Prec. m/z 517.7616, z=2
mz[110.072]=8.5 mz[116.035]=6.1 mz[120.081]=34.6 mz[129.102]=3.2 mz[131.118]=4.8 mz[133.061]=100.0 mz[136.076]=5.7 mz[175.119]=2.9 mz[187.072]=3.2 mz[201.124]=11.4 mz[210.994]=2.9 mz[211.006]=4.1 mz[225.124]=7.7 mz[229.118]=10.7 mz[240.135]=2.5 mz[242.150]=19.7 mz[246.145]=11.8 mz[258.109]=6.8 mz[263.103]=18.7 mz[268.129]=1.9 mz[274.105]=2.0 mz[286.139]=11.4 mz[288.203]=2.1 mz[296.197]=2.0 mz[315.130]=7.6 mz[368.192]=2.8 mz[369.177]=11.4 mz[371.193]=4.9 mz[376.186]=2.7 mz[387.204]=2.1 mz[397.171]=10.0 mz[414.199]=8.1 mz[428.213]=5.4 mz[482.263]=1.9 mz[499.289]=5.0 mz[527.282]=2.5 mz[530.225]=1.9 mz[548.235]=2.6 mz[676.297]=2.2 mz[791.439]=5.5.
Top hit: IQEGVFDIN
Match probability: 0.99
Close rivals: none in contention
PTMs: none
Bond coverage: 6 of 8
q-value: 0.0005
Protein: Ras-related protein Rab-2A (RAB2A, P61019)
Taxon: Homo sapiens
Neutral mass: 1033.509 Da
Order not fixed by the main ion series: I1-Q2, F6-D7
Ion assignments: 133.061 y1; 246.145 y2; 242.150 b2; 371.193 b3; 428.213 b4; 527.282 b5; 116.035 y1-NH3; 229.118 y2-NH3; 225.124 b2-NH3; 499.289 a5; 187.072 int(EG); 258.109 int(QE); 263.103 int(FD); 268.129 int(EGV-H2O); 286.139 int(EGV); 315.130 int(QEG); 376.186 int(FDI); 414.199 int(QEGV); 120.081 immonium F

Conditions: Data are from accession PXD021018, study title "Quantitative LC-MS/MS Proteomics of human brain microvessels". Species of origin: Homo sapiens. Sample details: material: brain microvessels; extract: tryptic peptides (FASP). The enzyme used for digestion was trypsin. Mass spectrometer Q Exactive HF, fragmentation HCD.